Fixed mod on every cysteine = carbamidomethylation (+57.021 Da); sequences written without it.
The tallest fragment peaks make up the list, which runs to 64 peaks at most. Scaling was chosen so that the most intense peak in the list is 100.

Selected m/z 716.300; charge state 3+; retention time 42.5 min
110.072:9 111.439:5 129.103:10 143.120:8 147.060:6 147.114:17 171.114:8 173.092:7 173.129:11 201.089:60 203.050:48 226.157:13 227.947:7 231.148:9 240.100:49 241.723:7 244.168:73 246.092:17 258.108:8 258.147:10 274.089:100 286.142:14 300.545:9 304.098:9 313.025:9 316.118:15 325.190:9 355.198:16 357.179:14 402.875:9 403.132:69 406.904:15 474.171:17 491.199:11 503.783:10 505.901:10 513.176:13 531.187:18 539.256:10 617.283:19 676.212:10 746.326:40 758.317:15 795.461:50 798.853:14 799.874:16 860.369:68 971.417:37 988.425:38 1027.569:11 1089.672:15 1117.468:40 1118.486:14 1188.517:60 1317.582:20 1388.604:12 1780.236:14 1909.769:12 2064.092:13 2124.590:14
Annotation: y1 +K 147.114 | y2 +P 244.168 | y5 +EDE 617.283 | y6 +E 746.326 | y7 +N 860.369 | y8 +Q 988.425 | y9 +E 1117.468 | y10 +A 1188.517 | y12 +AE 1388.604 | b1 +[Acetyl]-C 203.050 | b2 +A 274.089 | b3 +E 403.132 | b4 +A 474.171 | b5 +G 531.187 | y1-H2O 129.103 | y2-H2O 226.157 | y3-H2O 355.198 | y8-NH3 971.417 | b5-H2O 513.176 | a2 246.092 | internal GL-CO 143.120 | internal GL 171.114 | internal AE-CO 173.092 | internal AE 201.089 | internal EQ-H2O 240.100 | internal EQ 258.108 | internal GLD 286.142 | internal DAE 316.118 | internal AGLD 357.179
Hits:
1) [Acetyl]-CAEAGLDAEAEQNEEDEPK, very strong, 99%
Modified residues: acetylation on the N-terminus; Molecular formula: C85H131N23O40S; Calculated mass: 2145.8644 Da; Matched intensity: 70%; From protein: G protein-activated inward rectifier potassium channel 4 (KCNJ5, P48544); Residues: 389-407; Neutral mass: 2145.878 Da; Stretches of unproven order: L6-D7, A8-E9, E15-E17

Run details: organism=Homo sapiens. Precursor fragmentation: HCD.